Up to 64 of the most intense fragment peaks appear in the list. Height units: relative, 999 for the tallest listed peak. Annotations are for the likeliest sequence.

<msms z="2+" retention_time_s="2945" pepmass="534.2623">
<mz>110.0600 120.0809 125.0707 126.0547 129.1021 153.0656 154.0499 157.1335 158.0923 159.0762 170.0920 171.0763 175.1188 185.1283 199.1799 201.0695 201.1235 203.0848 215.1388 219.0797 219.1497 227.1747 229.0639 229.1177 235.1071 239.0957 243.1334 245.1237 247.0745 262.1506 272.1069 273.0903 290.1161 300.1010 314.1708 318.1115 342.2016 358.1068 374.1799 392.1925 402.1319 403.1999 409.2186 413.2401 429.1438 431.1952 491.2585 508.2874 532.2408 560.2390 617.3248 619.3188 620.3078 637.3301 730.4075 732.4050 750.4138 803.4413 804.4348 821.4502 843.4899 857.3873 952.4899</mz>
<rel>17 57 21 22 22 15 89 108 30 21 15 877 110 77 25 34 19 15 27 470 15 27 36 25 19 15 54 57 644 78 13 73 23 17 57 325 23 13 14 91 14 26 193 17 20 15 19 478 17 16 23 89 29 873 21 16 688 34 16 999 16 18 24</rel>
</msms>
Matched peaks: 175.12 -> y1, 262.15 -> y2, 409.22 -> y3, 508.29 -> y4, 637.33 -> y5, 750.41 -> y6, 821.45 -> y7, 952.49 -> y8, 247.07 -> b2, 318.11 -> b3, 431.20 -> b4, 560.24 -> b5, 158.09 -> y1-NH3, 245.12 -> y2-NH3, 392.19 -> y3-NH3, 491.26 -> y4-NH3, 619.32 -> y5-H2O, 620.31 -> y5-NH3, 732.41 -> y6-H2O, 803.44 -> y7-H2O, 229.06 -> b2-H2O, 300.10 -> b3-H2O, 219.08 -> a2, 290.12 -> a3, 403.20 -> a4, 532.24 -> a5, 157.13 -> AL-CO internal, 185.13 -> AL internal, 201.12 -> EV-CO internal, 203.08 -> MA internal, 215.14 -> LE-CO internal, 229.12 -> EV internal, 235.11 -> FS internal, 243.13 -> LE internal, 314.17 -> ALE internal, 342.20 -> LEV internal, 413.24 -> ALEV internal, 120.08 -> imm(F)
Hits:
1. N(deam)MALEVFSR (prob. 0.99)
Mods: deamidation on N1; Formula: C46H74N12O15S; Monoisotopic mass: 1066.5117 Da; Share of listed intensity explained: 80%; Backbone bonds with an ion: 8 of 8; Protein: Patatin-like phospholipase domain-containing protein 5 (PNPLA5, Q7Z6Z6); Location: 382-390; Organism: Homo sapiens

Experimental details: Source species: Homo sapiens. Cleavage enzyme: trypsin. Precursors were fragmented using HCD.